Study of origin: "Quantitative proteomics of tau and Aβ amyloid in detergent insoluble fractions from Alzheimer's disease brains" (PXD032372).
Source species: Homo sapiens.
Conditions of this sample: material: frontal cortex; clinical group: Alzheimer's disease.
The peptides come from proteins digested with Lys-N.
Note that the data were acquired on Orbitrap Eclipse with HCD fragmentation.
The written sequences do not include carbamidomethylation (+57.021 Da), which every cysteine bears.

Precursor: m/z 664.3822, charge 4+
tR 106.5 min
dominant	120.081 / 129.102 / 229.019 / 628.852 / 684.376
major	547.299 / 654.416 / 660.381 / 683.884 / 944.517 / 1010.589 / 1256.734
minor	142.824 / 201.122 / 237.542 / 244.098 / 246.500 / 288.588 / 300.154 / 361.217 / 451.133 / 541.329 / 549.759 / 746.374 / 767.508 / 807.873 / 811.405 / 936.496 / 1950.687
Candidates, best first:
1. KLIDALIENFLQPSKNGLIWRSV [0.90]
Modified residues: none
Calculated mass: 2653.4956 Da
Intensity explained: 63%
Bond coverage: 9 of 22
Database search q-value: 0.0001
From protein: Glucose 1,6-bisphosphate synthase (PGM2L1, Q6PCE3)
Protein positions: 600-622
Measured neutral mass: 2653.500 Da
Order not shown by the fragments: K1-A5, E8-N9, F10-Q12, P13-K15, N16-L18, R21-V23
Peak annotations: 361.217 -> y3, 547.299 -> y4, 660.381 -> y5, 944.517 -> y8, 1256.734 -> y11, 628.852 -> y11^2, 541.329 -> b5, 654.416 -> b6, 767.508 -> b7, 1010.589 -> b9, 683.884 -> y12-18^2, 684.376 -> y12-17^2, 300.154 -> IDA internal, 120.081 -> immonium F